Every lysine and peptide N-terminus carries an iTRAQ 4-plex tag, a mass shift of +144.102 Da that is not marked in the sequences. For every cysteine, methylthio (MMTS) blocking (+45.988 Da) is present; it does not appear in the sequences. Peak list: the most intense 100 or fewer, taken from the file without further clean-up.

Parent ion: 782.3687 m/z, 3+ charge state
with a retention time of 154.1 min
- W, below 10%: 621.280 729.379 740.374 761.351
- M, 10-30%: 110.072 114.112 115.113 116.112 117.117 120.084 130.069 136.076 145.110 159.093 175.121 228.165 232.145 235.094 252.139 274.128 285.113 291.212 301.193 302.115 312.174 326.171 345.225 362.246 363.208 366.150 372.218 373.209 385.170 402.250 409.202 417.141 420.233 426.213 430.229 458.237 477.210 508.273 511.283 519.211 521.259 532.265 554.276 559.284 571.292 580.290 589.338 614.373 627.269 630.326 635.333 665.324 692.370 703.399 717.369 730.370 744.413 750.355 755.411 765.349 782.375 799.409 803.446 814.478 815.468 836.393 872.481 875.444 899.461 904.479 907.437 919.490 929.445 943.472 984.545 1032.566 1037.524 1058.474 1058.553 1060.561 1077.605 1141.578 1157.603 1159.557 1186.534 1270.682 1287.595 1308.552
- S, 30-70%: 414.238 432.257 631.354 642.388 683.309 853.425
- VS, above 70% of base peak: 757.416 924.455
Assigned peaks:
- b(6), 757.42
- y(8), 924.46
- y(7), 853.43
- b(3), 432.26
- b(5), 642.39
- b(3)-H2O, 414.24
- y(5), 683.31
- y(4), 554.28
- reporter, 117.12
- y(9), 1037.52
- y(10), 1186.53
- imm W, 159.09
- reporter, 116.11
- reporter, 115.11
- y(2), 312.17
- b(9)-H2O, 1141.58
- y(8)-NH3, 907.44
- y(11), 1287.60
- b(2), 345.23
- int. PID, 326.17
- b(9), 1159.56
- reporter, 114.11
- y(7)-NH3, 836.39
- y(5)-H2O, 665.32
- imm H, 110.07
- b(1), 232.15
- y(3), 426.21
- y(3)-NH3, 409.20
- b(10), 1308.55
- y(1), 175.12
- intact tag, 145.11
- int. PIDWD, 627.27
- y(6)-NH3, 765.35
Proposed peptides:
#1 SLSPIDWDTCIAAVEQNHR (99%)
Error: -9.3 ppm
Intensity explained: 47%
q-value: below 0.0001
From protein: Alpha-ketoacid dehydrogenase subunit beta (DN052_00380, A0A2W1K3X8)
Residues: 237-255
Precursor neutral mass: 2344.084 Da
Order taken from the database: P4-I5, W7-D8, A13-V14

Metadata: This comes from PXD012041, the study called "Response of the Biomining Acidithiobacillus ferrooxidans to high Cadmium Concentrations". The specimen is from Acidithiobacillus ferrooxidans ATCC 53993. Sample details: strain: ATCC 53993; material: cells; itraq mix: control (114), adapted to 100 mM CdSO4 (115), 60 min shock in 75 mM CdSO4 (116). Proteolytic enzyme: trypsin. The measurements were made on TripleTOF 5600.